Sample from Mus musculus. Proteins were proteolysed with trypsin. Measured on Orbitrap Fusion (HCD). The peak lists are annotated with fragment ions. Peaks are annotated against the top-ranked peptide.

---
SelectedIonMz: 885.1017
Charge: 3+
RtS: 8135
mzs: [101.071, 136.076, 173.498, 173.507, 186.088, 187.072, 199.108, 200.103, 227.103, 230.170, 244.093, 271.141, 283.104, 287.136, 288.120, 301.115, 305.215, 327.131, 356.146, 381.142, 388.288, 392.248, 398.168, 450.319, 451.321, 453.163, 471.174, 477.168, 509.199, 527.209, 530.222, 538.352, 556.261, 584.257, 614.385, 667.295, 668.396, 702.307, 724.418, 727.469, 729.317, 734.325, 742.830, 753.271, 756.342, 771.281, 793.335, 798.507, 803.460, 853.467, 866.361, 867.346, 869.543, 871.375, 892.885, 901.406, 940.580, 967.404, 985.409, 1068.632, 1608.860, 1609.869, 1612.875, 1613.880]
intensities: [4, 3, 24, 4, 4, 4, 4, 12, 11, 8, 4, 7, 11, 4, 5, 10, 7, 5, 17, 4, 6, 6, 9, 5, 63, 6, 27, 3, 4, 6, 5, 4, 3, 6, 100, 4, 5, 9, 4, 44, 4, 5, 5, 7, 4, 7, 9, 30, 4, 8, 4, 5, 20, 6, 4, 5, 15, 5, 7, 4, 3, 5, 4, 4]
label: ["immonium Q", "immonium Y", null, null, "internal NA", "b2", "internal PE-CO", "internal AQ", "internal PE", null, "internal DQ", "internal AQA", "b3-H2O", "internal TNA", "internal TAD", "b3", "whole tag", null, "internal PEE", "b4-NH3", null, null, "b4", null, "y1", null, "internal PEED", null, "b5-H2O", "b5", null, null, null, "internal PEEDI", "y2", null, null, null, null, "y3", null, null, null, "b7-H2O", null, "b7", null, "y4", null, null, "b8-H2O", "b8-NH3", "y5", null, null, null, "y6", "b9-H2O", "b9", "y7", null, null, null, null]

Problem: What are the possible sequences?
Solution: EGNPEEDITADQTNAQAAALYK(+304.21)
Assignment confidence: 99%
Other contenders: -

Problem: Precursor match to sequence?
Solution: The theoretical value, m/z 885.1019, yields a relative error of -0.3 ppm.

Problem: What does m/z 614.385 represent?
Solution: Peak at m/z 614.385, assigned y2: the last 2 residues (YK), charge 1+.

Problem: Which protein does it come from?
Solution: Macrophage-capping protein (Capg, Q99LB4), residues 233 to 254.